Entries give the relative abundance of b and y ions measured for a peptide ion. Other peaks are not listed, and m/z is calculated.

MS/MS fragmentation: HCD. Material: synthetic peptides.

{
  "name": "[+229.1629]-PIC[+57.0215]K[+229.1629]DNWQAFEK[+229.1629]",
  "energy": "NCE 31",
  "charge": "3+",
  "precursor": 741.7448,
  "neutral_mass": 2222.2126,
  "m_z": [376.276,440.307,479.301,505.318,536.815,593.836,652.387,686.876,723.424,750.905,786.424,851.482,859.958,892.464,924.479,949.006,1037.562,1151.605],
  "ab": [46,8,8,23,100,31,31,38,62,62,38,23,15,23,15,8,15,38],
  "ion": ["y1","b2","b4^2+","y2","b5^2+","b6^2+","y3","b7^2+","y4","b8^2+","b9^2+","y5","b10^2+","y10^2+","b11^2+","y11^2+","y6","y7"]
}

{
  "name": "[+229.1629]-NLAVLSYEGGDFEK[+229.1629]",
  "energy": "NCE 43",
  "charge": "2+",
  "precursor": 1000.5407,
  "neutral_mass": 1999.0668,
  "m_z": [344.213,376.276,457.297,505.318,528.334,627.403,652.387,740.487,767.414,824.435,827.519,881.457,1010.499,1119.625,1173.562,1260.595,1348.695,1373.679],
  "ab": [83,32,67,10,100,41,22,13,2,2,6,9,4,1,3,4,1,2],
  "ion": ["b1","y1","b2","y2","b3","b4","y3","b5","y4","y5","b6","y6","y7","b8","y8","y9","b11","y10"]
}

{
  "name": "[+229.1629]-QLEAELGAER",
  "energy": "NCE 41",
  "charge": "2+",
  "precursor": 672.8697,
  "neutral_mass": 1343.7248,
  "m_z": [175.119,304.162,358.229,375.199,432.220,471.313,545.304,600.355,671.393,674.347,745.384,800.435,874.427,913.519,970.541,987.511,1041.578],
  "ab": [100,6,76,2,14,26,55,57,37,7,42,96,22,14,32,43,13],
  "ion": ["y1","y2","b1","y3","y4","b2","y5","b3","b4","y6","y7","b5","y8","b6","b7","y9","b8"]
}

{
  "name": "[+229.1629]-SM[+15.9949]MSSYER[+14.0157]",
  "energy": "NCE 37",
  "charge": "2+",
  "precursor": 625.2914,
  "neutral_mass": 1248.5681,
  "m_z": [189.135,317.202,318.177,464.238,481.241,568.273,595.278,655.305,682.310,769.342,786.345,932.406,1061.448],
  "ab": [100,22,3,5,5,13,6,13,5,12,12,5,7],
  "ion": ["y1","b1","y2","b2","y3","y4","b3","y5","b4","b5","y6","b6","b7"]
}

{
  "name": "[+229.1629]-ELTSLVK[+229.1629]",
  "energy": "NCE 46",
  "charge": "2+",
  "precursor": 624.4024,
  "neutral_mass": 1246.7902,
  "m_z": [359.213,376.276,445.300,472.297,475.344,573.345,588.428,660.377,675.460,773.461,776.508,872.529,889.592],
  "ab": [100,48,4,38,23,33,8,45,10,11,7,3,4],
  "ion": ["b1","y1","y6^2+","b2","y2","b3","y3","b4","y4","b5","y5","b6","y6"]
}

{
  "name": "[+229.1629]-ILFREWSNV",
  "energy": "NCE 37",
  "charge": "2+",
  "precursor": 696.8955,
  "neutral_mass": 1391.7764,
  "m_z": [118.086,232.129,319.161,343.254,380.258,444.779,456.338,505.241,537.819,581.335,603.407,638.356,759.508,790.384,888.550,937.453,1050.537,1074.630,1161.662],
  "ab": [4,26,8,100,40,38,65,3,19,28,35,66,5,9,4,21,62,4,5],
  "ion": ["y1","y2","y3","b1","b4^2+","b5^2+","b2","y4","b6^2+","b7^2+","b3","b8^2+","b4","y6","b5","y7","y8","b6","b7"]
}

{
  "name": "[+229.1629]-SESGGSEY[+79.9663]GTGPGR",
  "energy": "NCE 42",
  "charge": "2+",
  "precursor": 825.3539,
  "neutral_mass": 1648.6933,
  "m_z": [175.119,232.140,317.202,329.193,386.215,446.245,487.262,533.277,544.284,590.298,647.320,734.352,787.313,863.394,1117.431],
  "ab": [100,10,76,79,80,83,18,42,31,29,46,51,27,87,13],
  "ion": ["y1","y2","b1","y3","y4","b2","y5","b3","y6","b4","b5","b6","y7","b7","y11"]
}

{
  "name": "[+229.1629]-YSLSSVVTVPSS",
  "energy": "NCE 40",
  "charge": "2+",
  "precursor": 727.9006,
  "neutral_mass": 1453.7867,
  "m_z": [106.050,193.082,290.135,393.234,480.266,593.350,680.382,767.414,866.482,965.551,1066.598],
  "ab": [2,17,77,16,25,31,40,100,63,29,11],
  "ion": ["y1","y2","y3","b1","b2","b3","b4","b5","b6","b7","b8"]
}